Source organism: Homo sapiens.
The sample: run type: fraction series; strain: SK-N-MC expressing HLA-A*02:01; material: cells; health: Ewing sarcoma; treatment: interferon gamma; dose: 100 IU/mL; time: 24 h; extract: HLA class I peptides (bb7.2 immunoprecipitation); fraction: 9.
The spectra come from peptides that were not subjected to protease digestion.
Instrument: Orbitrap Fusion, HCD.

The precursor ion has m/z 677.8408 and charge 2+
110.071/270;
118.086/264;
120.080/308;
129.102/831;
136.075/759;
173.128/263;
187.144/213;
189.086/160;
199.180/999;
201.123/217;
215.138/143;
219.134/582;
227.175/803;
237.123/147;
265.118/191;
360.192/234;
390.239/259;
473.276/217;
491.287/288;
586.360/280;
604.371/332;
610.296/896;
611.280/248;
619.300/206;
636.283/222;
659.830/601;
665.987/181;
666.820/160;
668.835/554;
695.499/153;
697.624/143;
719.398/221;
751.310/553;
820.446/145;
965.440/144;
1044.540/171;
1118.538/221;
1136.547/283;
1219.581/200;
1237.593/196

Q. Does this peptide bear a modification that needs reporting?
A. No, there is none to report.

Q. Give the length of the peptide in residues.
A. Residue count: 12.

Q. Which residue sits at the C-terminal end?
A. Residue: valine (V).

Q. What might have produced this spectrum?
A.
1. ILYTIDTDNSTV, near certain, 99%

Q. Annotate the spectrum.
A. y1 = 118.086, imm Y = 136.075, internal-TI-CO = 187.144, internal-ST = 189.086, a2 = 199.180, y2-H2O = 201.123, internal-TI = 215.138, y2 = 219.134, b2 = 227.175, internal-YT-CO = 237.123, internal-YT = 265.118, b3 = 390.239, b4-H2O = 473.276, b4 = 491.287, b5-H2O = 586.360, b5 = 604.371, y6 = 636.283, p-H2O(2+) = 668.835, b6 = 719.398, y7 = 751.310, b7 = 820.446, y9 = 965.440, b10-H2O = 1118.538, b10 = 1136.547, b11-H2O = 1219.581, b11 = 1237.593

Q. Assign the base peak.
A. m/z 199.180 is assigned as a2, that is, the first 2 residues (IL), charge 1+, minus CO.

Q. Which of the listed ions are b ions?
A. b2, b3, b4, b5, b6, b7, b10 and b11.

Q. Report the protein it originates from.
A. Protein LSM14 homolog B (LSM14B, Q9BX40), residues 27 to 38.

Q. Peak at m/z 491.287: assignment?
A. The ion b4 accounts for m/z 491.287: the first 4 residues (ILYT), charge 1+.